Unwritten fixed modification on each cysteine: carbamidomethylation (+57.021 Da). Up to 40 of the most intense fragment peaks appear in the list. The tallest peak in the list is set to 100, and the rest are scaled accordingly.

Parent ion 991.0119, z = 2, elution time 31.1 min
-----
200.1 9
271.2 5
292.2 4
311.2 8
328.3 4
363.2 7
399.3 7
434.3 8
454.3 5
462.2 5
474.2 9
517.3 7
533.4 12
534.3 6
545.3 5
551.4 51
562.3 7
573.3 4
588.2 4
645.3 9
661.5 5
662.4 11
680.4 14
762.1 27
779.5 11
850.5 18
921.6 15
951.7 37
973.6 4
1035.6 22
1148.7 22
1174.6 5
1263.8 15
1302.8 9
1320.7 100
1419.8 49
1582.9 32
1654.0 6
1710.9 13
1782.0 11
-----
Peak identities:
454.3  y4
551.4  y5
680.4  y6
779.5  y7
850.5  y8
921.6  y9
1035.6  y10
1148.7  y11
1263.8  y12
1320.7  y13
1419.8  y14
1582.9  y15
1654.0  y16
1710.9  y17
1782.0  y18
200.1  b2
271.2  b3
328.3  b4
399.3  b5
562.3  b6
661.5  b7
533.4  y5-H2O
662.4  y6-H2O
1302.8  y13-H2O
311.2  b4-NH3
545.3  b6-NH3
1174.6  a13
Interpretation: AQAGAYVGDLNAAVEPHGLK, almost certain, 99%
Modifications: none
Formula: C87H137N25O28
Intensity explained: 78%
Precursor neutral mass: 1980.009 Da

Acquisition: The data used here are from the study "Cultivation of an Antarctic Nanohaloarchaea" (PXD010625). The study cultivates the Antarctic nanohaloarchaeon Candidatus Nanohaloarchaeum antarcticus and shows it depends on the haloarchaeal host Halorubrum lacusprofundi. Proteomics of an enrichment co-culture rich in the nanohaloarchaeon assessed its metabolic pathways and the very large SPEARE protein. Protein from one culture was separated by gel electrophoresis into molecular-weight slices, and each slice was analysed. Sample details: run type: fraction series; organism: Candidatus Nanohaloarchaeum antarcticus with Halorubrum lacusprofundi (enrichment co-culture); material: cells (whole cell protein extract); extract: SDS-PAGE gel slice, in-gel trypsin digest; fraction: gel slice 95-175 kDa. The peptides come from proteins digested with trypsin. Instrument for these spectra: Orbitrap Fusion Lumos. Low-resolution MS/MS; allow 0.5 m/z on fragment masses.